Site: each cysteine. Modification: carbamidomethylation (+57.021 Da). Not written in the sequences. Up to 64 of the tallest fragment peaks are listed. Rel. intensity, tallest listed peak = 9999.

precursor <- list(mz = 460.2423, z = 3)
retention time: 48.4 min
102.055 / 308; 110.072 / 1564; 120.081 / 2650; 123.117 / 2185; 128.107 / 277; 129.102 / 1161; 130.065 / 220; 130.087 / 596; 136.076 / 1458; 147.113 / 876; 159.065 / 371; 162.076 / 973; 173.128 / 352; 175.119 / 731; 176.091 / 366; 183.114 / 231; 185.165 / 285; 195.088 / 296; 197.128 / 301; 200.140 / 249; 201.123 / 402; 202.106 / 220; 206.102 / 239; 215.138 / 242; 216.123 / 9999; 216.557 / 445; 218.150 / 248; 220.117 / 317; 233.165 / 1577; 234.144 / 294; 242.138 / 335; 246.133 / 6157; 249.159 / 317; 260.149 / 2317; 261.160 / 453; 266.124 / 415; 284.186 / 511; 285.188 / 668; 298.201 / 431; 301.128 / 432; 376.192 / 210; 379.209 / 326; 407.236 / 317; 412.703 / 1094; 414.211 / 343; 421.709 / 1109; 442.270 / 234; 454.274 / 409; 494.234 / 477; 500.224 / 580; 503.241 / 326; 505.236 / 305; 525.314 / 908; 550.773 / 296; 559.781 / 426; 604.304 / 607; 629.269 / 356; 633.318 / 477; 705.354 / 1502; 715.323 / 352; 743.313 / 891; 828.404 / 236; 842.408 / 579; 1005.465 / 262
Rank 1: LFLYHTVENSR 99%
Formula: C63H95N17O18
Share of listed intensity explained: 32%
Protein match: Ribosomal oxygenase 1 (Riox1, Q9JJF3)
Protein positions: 527-537
Taxon: Mus musculus
Neutral mass: 1377.705 Da
Residues the ladder does not order: N9-S10
Assignments:
120.081 → immonium F
233.165 → a2
110.072 → immonium H
705.354 → y6
136.076 → immonium Y
421.709 → y7++
412.703 → y7-H2O++
175.119 → y1
604.304 → y5
842.408 → y7
494.234 → y8-H2O++
633.318 → y10++
261.160 → b2
559.781 → y9++
414.211 → int(LYH)
379.209 → b6-H2O++
503.241 → y8++
102.055 → immonium E
505.236 → y4
550.773 → b9-NH3++
1005.465 → y8
376.192 → y3

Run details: This one is from Mus musculus. Recorded for this sample: strain: C57BL/6; material: jejunum enterocytes. Proteolysis: trypsin. The fragmentation method was HCD.